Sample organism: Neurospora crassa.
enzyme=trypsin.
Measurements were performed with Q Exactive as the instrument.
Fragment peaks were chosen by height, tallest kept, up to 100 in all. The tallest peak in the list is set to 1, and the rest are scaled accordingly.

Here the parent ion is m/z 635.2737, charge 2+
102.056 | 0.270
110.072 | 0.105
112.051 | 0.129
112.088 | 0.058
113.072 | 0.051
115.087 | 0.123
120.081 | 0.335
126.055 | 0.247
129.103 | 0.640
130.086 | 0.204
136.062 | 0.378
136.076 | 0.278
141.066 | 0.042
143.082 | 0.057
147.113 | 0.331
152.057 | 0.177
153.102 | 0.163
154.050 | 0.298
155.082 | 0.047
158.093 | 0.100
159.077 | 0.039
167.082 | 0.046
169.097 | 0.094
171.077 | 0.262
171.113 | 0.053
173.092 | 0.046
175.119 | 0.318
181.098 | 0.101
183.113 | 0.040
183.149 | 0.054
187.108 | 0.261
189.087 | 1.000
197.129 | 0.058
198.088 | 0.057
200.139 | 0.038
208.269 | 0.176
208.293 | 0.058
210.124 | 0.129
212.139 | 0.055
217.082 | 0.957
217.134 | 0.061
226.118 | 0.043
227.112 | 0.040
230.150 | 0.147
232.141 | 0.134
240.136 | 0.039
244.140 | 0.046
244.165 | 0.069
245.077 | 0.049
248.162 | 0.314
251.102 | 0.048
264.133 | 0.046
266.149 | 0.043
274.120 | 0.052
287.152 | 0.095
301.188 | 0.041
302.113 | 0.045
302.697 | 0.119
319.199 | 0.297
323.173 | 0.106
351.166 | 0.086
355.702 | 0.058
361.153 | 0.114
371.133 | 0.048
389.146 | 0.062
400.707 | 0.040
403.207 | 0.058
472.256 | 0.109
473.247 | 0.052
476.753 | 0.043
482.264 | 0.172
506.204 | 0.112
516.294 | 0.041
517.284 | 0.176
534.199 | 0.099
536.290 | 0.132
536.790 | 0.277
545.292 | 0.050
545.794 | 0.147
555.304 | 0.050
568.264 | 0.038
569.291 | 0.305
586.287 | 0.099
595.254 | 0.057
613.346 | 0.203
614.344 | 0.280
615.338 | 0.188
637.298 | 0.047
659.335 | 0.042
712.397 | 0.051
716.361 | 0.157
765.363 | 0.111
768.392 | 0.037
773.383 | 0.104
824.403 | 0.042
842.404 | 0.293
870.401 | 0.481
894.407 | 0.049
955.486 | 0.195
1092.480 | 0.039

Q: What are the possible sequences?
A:
1. SEIS[+79.9663]GFSYATK (secure, 99%)

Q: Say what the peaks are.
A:
102.06 → immonium E
120.08 → immonium F
129.10 → y1-H2O
130.09 → y1-NH3
136.08 → immonium Y
147.11 → y1
189.09 → a2
217.08 → b2
230.15 → y2-H2O
248.16 → y2
301.19 → y3-H2O
319.20 → y3
482.26 → y4
569.29 → y5
586.29 → precursor-H3PO4++
716.36 → y6
773.38 → y7
842.40 → y8-H3PO4
955.49 → y9-H3PO4